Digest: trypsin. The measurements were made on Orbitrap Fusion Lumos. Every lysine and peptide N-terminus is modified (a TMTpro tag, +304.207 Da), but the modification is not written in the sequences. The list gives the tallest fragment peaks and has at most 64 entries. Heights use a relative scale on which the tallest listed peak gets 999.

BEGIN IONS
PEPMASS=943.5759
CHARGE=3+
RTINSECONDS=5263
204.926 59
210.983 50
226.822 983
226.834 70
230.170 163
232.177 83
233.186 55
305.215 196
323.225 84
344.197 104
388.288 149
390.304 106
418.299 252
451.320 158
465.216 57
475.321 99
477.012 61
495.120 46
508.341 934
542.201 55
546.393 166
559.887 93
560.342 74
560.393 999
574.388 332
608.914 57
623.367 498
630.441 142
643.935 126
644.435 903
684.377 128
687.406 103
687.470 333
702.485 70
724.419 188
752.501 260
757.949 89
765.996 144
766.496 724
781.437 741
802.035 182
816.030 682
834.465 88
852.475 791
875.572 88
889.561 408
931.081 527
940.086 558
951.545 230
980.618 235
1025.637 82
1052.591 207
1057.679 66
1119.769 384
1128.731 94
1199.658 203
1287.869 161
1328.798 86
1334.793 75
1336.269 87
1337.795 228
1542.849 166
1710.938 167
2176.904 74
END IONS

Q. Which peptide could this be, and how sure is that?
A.
1. LGVLKPAPFVFTVAGTNGK (confidence 99%)

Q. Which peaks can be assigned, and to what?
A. 305.215 (whole tag), 344.197 (int PFV), 390.304 (a1), 418.299 (b1), 451.320 (y1), 475.321 (b2), 508.341 (y2), 546.393 (a3), 560.393 (b5²⁺), 574.388 (b3), 608.914 (b6²⁺), 644.435 (b7²⁺), 687.470 (b4), 702.485 (int GVLK), 766.496 (b9²⁺), 816.030 (b10²⁺), 834.465 (y6-NH3), 889.561 (b11²⁺), 931.081 (b12-H2O²⁺), 940.086 (b12²⁺), 980.618 (b13-H2O²⁺), 1119.769 (b5), 1287.869 (b7)

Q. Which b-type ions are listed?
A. b1, b2, b3, b4, b5, b6, b7, b9, b10, b11 and b12.

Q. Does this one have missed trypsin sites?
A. No.